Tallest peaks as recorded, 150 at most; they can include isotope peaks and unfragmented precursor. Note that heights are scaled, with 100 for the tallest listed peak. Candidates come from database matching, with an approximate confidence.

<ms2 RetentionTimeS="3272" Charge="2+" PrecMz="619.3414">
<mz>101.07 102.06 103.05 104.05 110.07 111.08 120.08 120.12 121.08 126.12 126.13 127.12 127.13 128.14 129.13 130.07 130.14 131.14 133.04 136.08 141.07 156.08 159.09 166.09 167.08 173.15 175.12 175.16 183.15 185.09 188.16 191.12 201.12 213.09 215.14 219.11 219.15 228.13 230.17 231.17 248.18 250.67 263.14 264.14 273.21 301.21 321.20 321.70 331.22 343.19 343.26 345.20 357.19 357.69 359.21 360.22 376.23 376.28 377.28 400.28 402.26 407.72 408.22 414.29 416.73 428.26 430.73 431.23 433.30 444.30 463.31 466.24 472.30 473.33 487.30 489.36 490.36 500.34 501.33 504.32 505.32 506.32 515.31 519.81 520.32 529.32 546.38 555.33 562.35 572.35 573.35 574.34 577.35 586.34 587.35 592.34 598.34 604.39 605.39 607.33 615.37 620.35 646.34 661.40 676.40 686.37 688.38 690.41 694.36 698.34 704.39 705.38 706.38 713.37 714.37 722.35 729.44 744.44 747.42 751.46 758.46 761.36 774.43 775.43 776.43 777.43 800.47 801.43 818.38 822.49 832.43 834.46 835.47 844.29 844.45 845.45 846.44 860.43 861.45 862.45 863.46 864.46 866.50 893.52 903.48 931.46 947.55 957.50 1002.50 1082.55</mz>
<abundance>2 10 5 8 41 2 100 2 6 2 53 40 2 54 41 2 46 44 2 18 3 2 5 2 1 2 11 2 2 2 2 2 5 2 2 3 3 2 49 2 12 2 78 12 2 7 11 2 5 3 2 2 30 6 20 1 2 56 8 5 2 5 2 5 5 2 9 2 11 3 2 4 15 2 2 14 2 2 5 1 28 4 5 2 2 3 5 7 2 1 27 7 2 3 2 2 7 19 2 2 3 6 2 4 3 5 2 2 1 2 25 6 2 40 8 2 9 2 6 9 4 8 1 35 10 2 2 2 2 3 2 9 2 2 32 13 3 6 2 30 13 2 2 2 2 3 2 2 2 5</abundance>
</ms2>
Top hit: (tmt)-ELTMASLPF
Reliability: 99%
Modifications: a TMT 6/10/11-plex tag on the N-terminus
Calculated mass: 1236.6627 Da
Error: +4.5 ppm
Intensity explained: 57%
Backbone bonds with an ion: 8 of 8
Organism: Homo sapiens
Specificity: one end was not made by the enzyme
Stretches of unproven order: none
Annotation: 102.06 -> Imm-E | 104.05 -> Imm-M | 120.08 -> Imm-F | 121.08 -> Imm-F isotope | 126.12 -> tag reporter | 126.13 -> tag reporter | 127.12 -> tag reporter | 127.13 -> tag reporter | 128.14 -> tag reporter | 129.13 -> tag reporter | 130.14 -> tag reporter | 131.14 -> tag reporter | 166.09 -> y1+ | 201.12 -> int. SL | 215.14 -> int. LT | 230.17 -> cleaved tag | 231.17 -> cleaved tag isotope | 263.14 -> y2+ | 264.14 -> y2+ isotope | 331.22 -> a1+ | 359.21 -> b1+ | 360.22 -> b1+ isotope | 444.30 -> a2+ | 472.30 -> b2+ | 555.33 -> b3-H2O+ | 573.35 -> b3+ | 574.34 -> b3+ isotope | 704.39 -> b4+ | 775.43 -> b5+ | 776.43 -> b5+ isotope | 777.43 -> b5+ 2nd isotope | 834.46 -> a6+ | 835.47 -> a6+ isotope | 844.45 -> b6-H2O+ | 845.45 -> b6-H2O+ isotope | 862.45 -> b6+ | 863.46 -> b6+ isotope | 864.46 -> b6+ 2nd isotope

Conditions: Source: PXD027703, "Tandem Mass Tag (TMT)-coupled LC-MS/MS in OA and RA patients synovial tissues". This one is from Homo sapiens. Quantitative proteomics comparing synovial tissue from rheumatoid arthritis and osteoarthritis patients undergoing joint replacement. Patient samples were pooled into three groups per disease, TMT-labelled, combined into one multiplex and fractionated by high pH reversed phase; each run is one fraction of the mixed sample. Sample conditions: run type: fraction series; material: synovial tissue; mixed groups: rheumatoid arthritis pools and osteoarthritis pools; extract: high pH reversed-phase peptide fraction. Protease used: trypsin. MS instrument: Q Exactive | fragmentation: HCD.